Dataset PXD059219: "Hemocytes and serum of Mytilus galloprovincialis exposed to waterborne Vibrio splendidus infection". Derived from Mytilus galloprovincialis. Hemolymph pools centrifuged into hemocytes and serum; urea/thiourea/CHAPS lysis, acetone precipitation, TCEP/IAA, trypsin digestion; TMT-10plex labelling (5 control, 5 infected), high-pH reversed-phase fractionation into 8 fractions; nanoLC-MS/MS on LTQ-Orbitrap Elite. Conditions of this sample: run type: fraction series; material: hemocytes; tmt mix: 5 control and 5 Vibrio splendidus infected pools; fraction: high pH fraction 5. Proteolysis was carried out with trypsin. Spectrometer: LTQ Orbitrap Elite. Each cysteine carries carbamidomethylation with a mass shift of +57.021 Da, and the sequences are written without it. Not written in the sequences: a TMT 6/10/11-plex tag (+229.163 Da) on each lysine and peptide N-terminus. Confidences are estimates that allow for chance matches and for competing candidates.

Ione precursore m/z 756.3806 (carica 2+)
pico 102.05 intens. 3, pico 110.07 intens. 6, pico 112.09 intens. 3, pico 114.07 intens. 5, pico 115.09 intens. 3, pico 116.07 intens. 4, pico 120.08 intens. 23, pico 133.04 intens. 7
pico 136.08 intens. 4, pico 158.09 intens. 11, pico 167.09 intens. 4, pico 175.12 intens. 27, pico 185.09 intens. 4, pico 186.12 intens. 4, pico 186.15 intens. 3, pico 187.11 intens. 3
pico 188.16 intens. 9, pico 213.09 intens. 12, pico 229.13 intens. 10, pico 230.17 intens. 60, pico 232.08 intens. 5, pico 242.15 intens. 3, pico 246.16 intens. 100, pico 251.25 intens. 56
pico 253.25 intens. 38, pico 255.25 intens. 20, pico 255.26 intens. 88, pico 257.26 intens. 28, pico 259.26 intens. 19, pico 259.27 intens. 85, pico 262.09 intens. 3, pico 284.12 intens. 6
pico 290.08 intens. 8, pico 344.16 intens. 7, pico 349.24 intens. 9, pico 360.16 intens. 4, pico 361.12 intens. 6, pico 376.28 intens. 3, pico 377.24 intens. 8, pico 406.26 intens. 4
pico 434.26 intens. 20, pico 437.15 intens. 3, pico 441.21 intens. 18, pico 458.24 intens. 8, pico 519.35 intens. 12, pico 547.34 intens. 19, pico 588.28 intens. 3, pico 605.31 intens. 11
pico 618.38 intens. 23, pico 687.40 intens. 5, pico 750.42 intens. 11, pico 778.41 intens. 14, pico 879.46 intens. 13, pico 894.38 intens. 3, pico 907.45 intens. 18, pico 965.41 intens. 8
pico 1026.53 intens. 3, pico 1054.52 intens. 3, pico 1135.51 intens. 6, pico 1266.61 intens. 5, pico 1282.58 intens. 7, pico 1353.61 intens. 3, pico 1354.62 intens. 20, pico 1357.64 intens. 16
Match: FGIACEFPDAR
How sure: near certain, 99%
PTMs: only the fixed ones
Chemical formula: C65[13C]4H103N16[15N]O19S
Calculated monoisotopic mass: 1510.7441 Da
Explained intensity: 51%
Organism: Mytilus galloprovincialis
Neutral mass: 1510.747 Da
Peak annotations:
y1 175.12
y2 246.16
y4 458.24
y5 605.31
y7 894.38
y8 965.41
y10 1135.51
b1 377.24
b2 434.26
b3 547.34
b4 618.38
b5 778.41
b6 907.45
b7 1054.52
b9 1266.61
y1-NH3 158.09
y2-NH3 229.13
y3-NH3 344.16
y4-NH3 441.21
y5-NH3 588.28
a1 349.24
a2 406.26
a3 519.35
a5 750.42
a6 879.46
a7 1026.53
internal-GIA 242.15
internal-PDA 284.12
internal-FPD 360.16
internal-ACE 361.12
internal-CEF 437.15
E immonium 102.05
R-NH3 immonium 112.09
F immonium 120.08
C(cam) immonium 133.04
cleaved tag 230.17